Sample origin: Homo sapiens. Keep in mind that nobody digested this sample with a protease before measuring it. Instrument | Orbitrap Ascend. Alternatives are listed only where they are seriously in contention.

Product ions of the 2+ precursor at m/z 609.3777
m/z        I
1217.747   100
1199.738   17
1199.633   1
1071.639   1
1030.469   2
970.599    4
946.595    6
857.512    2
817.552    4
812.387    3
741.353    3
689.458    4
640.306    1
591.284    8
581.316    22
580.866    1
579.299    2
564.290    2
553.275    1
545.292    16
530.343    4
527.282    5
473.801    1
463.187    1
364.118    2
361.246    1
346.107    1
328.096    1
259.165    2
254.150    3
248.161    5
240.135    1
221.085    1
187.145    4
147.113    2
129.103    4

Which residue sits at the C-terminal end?
Lysine, K.

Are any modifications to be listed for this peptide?
No modification to report.

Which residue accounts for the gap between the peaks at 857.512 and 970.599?
That is a gap of 113.087, so it matches leucine or isoleucine (L/I) (residue mass 113.084).

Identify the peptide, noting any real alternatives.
{"GTIEKSKLITK": "99%"}

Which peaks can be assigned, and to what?
129.10: y1-H2O; 147.11: y1; 248.16: y2; 254.15: b3-H2O; 361.25: y3; 473.80: y8(2+); 530.34: y9(2+); 580.87: y10(2+); 689.46: y6; 817.55: y7; 857.51: b8; 946.60: y8; 970.60: b9; 1071.64: b10; 1217.75: prec

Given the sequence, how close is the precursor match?
The m/z should be 609.3768 in theory, so the error is +1.4 ppm.